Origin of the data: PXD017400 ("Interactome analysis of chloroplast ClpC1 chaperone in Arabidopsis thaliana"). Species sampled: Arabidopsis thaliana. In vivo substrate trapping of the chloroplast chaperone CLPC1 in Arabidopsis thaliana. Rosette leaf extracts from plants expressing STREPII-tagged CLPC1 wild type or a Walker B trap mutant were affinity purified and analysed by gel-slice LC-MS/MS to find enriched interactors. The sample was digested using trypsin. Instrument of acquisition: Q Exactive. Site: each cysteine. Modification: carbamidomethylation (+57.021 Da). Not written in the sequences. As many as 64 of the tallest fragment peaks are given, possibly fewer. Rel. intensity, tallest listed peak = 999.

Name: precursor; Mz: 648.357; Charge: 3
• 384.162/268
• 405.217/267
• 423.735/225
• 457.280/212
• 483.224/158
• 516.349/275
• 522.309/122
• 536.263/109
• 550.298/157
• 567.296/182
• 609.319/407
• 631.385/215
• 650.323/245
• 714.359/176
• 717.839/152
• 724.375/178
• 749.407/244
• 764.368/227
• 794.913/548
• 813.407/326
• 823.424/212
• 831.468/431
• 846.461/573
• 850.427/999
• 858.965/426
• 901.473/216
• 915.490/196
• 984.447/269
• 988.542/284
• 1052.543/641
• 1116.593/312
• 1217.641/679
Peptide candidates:
1. LLQSGQVTQEDIDKIQK	high
Modified residues: none; Molecular formula: C83H143N23O30; Intensity explained: 41%; Precursor neutral mass: 1942.049 Da; Order not shown by the fragments: L2-Q3, S4-V7, E10-I12, K14-K17
Labelled peaks: y4 (516.349), y10++ (609.319), y5 (631.385), y12-NH3++ (714.359), y14++ (794.913), y15-NH3++ (850.427), y16++ (915.490), y8 (988.542), y9 (1116.593), y10 (1217.641)